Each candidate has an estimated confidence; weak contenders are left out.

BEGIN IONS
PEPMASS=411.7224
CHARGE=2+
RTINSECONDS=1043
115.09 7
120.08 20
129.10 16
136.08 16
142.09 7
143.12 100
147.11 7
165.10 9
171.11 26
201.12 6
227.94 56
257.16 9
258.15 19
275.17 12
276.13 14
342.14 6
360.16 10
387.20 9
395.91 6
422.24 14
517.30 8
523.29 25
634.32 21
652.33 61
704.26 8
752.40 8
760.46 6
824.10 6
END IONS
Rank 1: AVETFQK
Certainty: almost certain, 98%
Alternative assignments: n/a
Modified residues: none
Elemental formula: C37H59N9O12
Precursor error: +2.3 ppm
Intensity explained: 67%
Measured neutral mass: 821.430 Da
Ion assignments:
147.11  y1
275.17  y2
422.24  y3
523.29  y4
652.33  y5
171.11  b2
129.10  y1-H2O
257.16  y2-H2O
258.15  y2-NH3
634.32  y5-H2O
143.12  a2
276.13  int. FQ
120.08  F immonium

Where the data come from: Organisms in this study: Mus musculus and Heterocephalus glaber. Tissue homogenized in RIPA, SDS-PAGE, gel bands (22-65 kDa) excised, reduced, alkylated, trypsin digested, StageTip cleanup; nanoLC C18 on Orbitrap Exploris 480 with FAIMS (-40/-60 V), DDA top 12. Recorded for this sample: extract: in-gel tryptic digest. Digestion: trypsin. Measured on Orbitrap Exploris 480 (HCD).